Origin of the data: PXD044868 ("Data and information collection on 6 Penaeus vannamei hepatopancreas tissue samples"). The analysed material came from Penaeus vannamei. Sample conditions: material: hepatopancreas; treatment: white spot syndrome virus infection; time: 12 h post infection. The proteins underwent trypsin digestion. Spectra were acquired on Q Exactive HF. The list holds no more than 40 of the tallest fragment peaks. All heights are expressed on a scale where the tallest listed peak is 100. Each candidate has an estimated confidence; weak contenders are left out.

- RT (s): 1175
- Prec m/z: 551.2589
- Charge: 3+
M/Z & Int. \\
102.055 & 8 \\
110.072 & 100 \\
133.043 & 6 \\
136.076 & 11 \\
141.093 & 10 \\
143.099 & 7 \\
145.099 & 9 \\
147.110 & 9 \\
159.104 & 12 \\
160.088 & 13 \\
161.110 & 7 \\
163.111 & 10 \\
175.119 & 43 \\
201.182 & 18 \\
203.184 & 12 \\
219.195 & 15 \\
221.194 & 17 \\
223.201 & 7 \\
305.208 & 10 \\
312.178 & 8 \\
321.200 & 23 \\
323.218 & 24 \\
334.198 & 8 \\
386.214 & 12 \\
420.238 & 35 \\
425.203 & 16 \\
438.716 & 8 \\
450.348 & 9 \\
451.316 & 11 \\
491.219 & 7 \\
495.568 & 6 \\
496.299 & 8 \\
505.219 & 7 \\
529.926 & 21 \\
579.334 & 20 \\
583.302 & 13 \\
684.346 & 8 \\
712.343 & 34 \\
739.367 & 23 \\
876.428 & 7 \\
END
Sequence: [iTRAQ8plex]-DYEHC[Carbamidomethyl]M[Oxidation]ALHR (prob. 0.99)
Chemical formula: C62[13C]7H106N21[15N]O21S2; Share of listed intensity explained: 58%; Cleavages seen: 8 of 9; Measured neutral mass: 1650.755 Da; Order taken from the database: A7-L8
Fragment matches: imm(H) = 110.072; y1 = 175.119; b1 = 420.238; b3 = 712.343; y6-CH4SO = 739.367; p-CH4SO+++ = 529.926; y5-CH4SO = 579.334; b4++ = 425.203; b2 = 583.302; imm(Y) = 136.076; y2 = 312.178; y4 = 496.299; imm(E) = 102.055; a3 = 684.346; b5++ = 505.219; y7-CH4SO = 876.428; imm(C(cam)) = 133.043